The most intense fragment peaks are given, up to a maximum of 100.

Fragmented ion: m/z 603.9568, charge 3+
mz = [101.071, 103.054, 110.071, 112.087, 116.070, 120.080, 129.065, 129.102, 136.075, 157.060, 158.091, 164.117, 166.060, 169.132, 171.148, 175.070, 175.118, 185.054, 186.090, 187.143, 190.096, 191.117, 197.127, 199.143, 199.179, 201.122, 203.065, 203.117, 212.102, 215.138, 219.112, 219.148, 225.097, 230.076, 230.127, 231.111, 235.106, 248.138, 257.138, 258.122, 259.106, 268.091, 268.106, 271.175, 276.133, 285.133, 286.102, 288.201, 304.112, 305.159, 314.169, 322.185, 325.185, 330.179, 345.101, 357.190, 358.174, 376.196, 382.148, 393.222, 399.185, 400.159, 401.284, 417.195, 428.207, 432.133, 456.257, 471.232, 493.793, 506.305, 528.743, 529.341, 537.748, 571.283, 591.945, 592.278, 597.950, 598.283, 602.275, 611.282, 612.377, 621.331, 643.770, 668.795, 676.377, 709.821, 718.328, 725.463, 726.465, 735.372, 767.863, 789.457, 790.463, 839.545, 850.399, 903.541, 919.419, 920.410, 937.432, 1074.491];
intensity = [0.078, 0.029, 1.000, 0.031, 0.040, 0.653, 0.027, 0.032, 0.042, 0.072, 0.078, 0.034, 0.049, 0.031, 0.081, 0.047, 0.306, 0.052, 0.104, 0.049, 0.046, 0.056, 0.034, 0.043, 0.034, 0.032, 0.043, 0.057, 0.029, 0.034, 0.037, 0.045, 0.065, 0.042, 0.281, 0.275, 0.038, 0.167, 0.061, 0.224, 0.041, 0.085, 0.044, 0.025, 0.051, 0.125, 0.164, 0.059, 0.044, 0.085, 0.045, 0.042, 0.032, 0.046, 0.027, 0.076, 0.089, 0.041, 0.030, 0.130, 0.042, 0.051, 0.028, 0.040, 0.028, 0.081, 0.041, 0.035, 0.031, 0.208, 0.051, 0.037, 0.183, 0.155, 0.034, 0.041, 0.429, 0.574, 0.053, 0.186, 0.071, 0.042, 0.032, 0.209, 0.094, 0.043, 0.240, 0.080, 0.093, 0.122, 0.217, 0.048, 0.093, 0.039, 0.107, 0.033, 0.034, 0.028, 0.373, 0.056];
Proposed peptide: QFVVDFHSDNDIAFR [0.99]
Molecular formula: C82H116N22O25
Theoretical neutral mass: 1808.8482 Da
Intensity explained: 73%
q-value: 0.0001
Measured neutral mass: 1808.849 Da
Order not fixed by the main ion series: Q1-F2
Interpreted peaks: 175.118 (y1); 322.185 (y2); 393.222 (y3); 506.305 (y4); 621.331 (y5); 735.372 (y6); 850.399 (y7); 937.432 (y8); 1074.491 (y9); 537.748 (y9^2+); 611.282 (y10^2+); 668.795 (y11^2+); 718.328 (y12^2+); 767.863 (y13^2+); 276.133 (b2); 158.091 (y1-NH3); 305.159 (y2-NH3); 376.196 (y3-NH3); 417.195 (y7-NH3^2+); 919.419 (y8-H2O); 920.410 (y8-NH3); 528.743 (y9-H2O^2+); 602.275 (y10-H2O^2+); 709.821 (y12-NH3^2+); 258.122 (b2-H2O); 259.106 (b2-NH3); 357.190 (b3-H2O); 358.174 (b3-NH3); 456.257 (b4-H2O); 571.283 (b5-H2O); 428.207 (b7-H2O^2+); 643.770 (b11-H2O^2+); 101.071 (a1); 248.138 (a2); 597.950 (prec-H2O^3+); 598.283 (prec-NH3^3+); 171.148 (internal-VV-CO); 175.070 (internal-SD-CO); 185.054 (internal-SD-H2O); 191.117 (internal-AF-CO); 199.143 (internal-VV); 203.065 (internal-SD); 219.112 (internal-AF); 225.097 (internal-HS); 230.076 (internal-DN); 257.138 (internal-FH-CO); 285.133 (internal-FH); 314.169 (internal-VVD); 345.101 (internal-DND); 400.159 (internal-DFH); 432.133 (internal-SDND); 110.071 (H immonium); 112.087 (R-NH3 immonium); 120.080 (F immonium)

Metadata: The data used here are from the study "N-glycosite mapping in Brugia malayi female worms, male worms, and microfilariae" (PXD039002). The sample was prepared from Brugia malayi. Sample conditions: material: whole worms; time: adult male; treatment: PNGase F deglycosylation in 18O water; extract: total tryptic peptides (no enrichment). Enzymatic digestion was performed using trypsin. Instrument of acquisition: Q Exactive.